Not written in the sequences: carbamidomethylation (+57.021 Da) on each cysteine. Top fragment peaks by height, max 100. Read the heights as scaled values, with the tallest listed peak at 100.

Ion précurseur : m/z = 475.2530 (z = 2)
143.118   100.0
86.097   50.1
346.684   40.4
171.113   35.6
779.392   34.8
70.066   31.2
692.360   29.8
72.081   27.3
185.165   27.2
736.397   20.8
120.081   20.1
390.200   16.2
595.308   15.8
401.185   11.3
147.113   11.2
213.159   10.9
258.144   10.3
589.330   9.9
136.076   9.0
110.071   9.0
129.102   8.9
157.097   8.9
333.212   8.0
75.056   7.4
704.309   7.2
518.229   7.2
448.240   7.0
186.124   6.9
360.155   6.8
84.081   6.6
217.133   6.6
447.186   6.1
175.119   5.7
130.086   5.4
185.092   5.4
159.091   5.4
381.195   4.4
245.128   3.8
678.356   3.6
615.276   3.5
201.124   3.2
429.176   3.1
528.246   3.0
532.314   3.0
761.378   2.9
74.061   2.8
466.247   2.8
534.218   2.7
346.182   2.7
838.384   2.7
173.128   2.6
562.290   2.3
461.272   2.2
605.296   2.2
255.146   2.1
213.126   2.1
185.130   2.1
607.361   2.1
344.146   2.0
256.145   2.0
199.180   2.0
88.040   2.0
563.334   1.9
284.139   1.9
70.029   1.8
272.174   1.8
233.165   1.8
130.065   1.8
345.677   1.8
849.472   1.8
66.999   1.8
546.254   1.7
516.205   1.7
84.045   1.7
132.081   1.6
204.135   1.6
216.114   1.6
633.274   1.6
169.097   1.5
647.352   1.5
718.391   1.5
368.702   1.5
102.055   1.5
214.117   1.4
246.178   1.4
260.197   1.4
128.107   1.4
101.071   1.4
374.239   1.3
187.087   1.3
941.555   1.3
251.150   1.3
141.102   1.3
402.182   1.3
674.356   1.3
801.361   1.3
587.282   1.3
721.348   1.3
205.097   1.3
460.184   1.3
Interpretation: GISPFDSVK, probability 0.99
Modifications: none
Calculated monoisotopic mass: 948.4916 Da
Precursor error: -0.2 ppm
Bonds covered: 7 of 8
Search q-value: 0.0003
From protein: Pyruvate dehydrogenase E1 component subunit alpha (NEZAVI_LOCUS13972, A0A9P0MVI2)
Precursor neutral mass: 948.491 Da
Residues the ladder does not order: G1-I2
Ion assignments:
- imm(P), 70.066
- imm(V), 72.081
- imm(K-NH3), 84.081
- imm(L/I), 86.097
- imm(D), 88.040
- imm(F), 120.081
- y(1)-H2O, 129.102
- y(1)-NH3, 130.086
- a(2), 143.118
- y(1), 147.113
- internal SP-CO, 157.097
- b(2), 171.113
- internal IS-CO, 173.128
- internal SP, 185.092
- internal IS, 201.124
- internal PF-CO, 217.133
- internal PF, 245.128
- y(2), 246.178
- b(3), 258.144
- y(3), 333.212
- y(6)++, 346.684
- internal PFD, 360.155
- y(7)-H2O++, 381.195
- y(7)++, 390.200
- internal SPFD, 447.186
- y(4), 448.240
- prec-H2O++, 466.247
- internal PFDSV, 546.254
- y(5), 595.308
- y(6)-H2O, 674.356
- y(6), 692.360
- y(7)-H2O, 761.378
- y(7), 779.392

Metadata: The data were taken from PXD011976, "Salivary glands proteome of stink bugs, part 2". Source species: Nezara viridula. Conditions of this sample: material: salivary glands; sex and stage: mature female; extract: soluble protein extract, trypsin digest. Cleaved with trypsin. Mass spectrometer: Q Exactive Plus.